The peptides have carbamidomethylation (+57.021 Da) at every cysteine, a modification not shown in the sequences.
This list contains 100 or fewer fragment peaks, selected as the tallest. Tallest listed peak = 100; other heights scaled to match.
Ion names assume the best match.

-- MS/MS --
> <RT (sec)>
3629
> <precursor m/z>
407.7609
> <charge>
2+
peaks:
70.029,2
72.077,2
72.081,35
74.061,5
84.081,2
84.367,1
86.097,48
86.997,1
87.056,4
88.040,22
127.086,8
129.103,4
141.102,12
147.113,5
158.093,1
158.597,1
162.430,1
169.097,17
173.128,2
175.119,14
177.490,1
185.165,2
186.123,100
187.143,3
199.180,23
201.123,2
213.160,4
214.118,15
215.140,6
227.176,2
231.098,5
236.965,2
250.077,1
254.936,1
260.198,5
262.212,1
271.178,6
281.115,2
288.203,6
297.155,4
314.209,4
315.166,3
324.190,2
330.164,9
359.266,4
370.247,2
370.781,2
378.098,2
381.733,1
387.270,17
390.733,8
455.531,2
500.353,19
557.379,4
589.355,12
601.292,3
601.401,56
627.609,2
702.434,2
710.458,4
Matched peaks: 175.119 = y1; 288.203 = y2; 387.270 = y3; 500.353 = y4; 601.401 = y5; 214.118 = b2; 315.166 = b3; 158.093 = y1-17; 271.178 = y2-17; 370.247 = y3-17; 297.155 = b3-18; 87.056 = a1; 186.123 = a2; 173.128 = int(VT-28); 185.165 = int(LV-28); 187.143 = int(TL-28); 201.123 = int(VT); 213.160 = int(LV); 215.140 = int(TL); 314.209 = int(VTL); 72.081 = V immonium; 74.061 = T immonium; 86.097 = L/I immonium
Best match: NVTLVIR
Confidence: 0.99
Mods: none | Matched intensity: 67% | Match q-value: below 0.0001 | Protein: Inner spore coat protein (BATR1942_18400, A0ABM5M311) | Neutral mass: 813.507 Da

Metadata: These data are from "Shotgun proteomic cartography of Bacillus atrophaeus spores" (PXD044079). Taxon: Bacillus atrophaeus ATCC 9372. Peptides were generated by digestion with trypsin. These spectra were measured on Q Exactive HF.